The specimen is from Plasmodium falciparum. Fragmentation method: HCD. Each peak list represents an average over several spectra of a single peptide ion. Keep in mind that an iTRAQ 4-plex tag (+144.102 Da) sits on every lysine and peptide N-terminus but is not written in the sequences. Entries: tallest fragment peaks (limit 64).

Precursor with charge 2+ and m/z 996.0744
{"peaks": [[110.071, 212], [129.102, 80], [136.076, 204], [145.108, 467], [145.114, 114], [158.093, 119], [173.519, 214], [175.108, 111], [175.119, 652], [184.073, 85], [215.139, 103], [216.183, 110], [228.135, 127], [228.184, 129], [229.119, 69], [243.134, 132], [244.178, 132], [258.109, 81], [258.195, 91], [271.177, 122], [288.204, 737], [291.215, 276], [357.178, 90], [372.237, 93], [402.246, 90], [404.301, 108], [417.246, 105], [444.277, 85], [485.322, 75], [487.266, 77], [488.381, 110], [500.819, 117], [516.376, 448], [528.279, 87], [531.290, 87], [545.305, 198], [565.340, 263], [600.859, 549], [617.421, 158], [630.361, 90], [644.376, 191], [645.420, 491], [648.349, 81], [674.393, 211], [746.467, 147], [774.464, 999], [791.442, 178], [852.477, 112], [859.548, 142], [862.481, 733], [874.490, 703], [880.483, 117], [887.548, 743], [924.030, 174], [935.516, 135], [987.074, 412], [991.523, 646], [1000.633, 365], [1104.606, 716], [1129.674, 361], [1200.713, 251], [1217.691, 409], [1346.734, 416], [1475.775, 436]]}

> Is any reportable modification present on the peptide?
Nope.

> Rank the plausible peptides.
VKEEIIEAFVQELR, firm

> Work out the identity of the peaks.
b4 (774.464), b5 (887.548), y2 (288.204), y7 (862.481), y9 (1104.606), y13 2+ (874.490), y1 (175.119), y8 (991.523), b8 2+ (600.859), b3 (645.420), tag ion (145.108), b2 (516.376), y12 (1475.775), y11 (1346.734), p-H2O 2+ (987.074), y10 (1217.691), b6 (1000.633), b7 (1129.674), b7 2+ (565.340), b8 (1200.713), b9 2+ (674.393), y4 (545.305), y5 (644.376), y6 (791.442), a3 (617.421), a4 (746.467), a5 (859.548), b1 (244.178), internal-EI (243.134), internal-VQ (228.135), y2-NH3 (271.177), y1-NH3 (158.093), b12 2+ (852.477), a1 (216.183), a2 (488.381), y3 (417.246), internal-EI-CO (215.139), internal-VQE (357.178), internal-KE (402.246), y4-NH3 (528.279), internal-KEE (531.290), internal-QE (258.109)

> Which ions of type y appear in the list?
y1, y2, y3, y4, y5, y6, y7, y8, y9, y10, y11, y12 and y13.